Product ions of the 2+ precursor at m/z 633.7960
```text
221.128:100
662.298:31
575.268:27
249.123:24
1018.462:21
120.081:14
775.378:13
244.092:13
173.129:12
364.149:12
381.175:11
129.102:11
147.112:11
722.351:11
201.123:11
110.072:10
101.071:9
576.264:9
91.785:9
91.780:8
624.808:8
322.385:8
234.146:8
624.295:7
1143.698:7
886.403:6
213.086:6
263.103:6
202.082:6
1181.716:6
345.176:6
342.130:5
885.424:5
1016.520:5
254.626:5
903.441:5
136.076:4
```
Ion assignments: 147.112 -> y1; 234.146 -> y2; 575.268 -> y5; 662.298 -> y6; 775.378 -> y7; 903.441 -> y8; 1018.462 -> y9; 249.123 -> b2; 364.149 -> b3; 129.102 -> y1-H2O; 345.176 -> y3-H2O; 885.424 -> y8-H2O; 886.403 -> b8-H2O; 221.128 -> a2; 173.129 -> internal LS-CO; 201.123 -> internal LS; 213.086 -> internal PD; 244.092 -> internal DQ; 263.103 -> internal FD; 342.130 -> internal PDE; 101.071 -> immonium Q; 120.081 -> immonium F
Best candidate: TFDQLSPDESK 99%
Modifications: none
Elemental formula: C54H83N13O22
Theoretical neutral mass: 1265.5776 Da
Share of listed intensity explained: 76%
Cleavages seen: 7 of 10
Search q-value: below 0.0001
Observed mass: 1265.577 Da
Residues whose order the peaks leave open: T1-F2, P7-E9

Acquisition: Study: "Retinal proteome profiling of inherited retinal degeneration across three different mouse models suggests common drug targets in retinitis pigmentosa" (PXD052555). The sample was sourced from Mus musculus. Sample conditions: material: retina; genotype: Pde6b rd10 homozygous; health: retinitis pigmentosa model; time: postnatal day 38; setting: dark rearing to postnatal day 28, then cyclic light rearing for 9 days; sex: female. Protease used: trypsin. For these measurements the instrument was Q Exactive and fragmentation was done by HCD.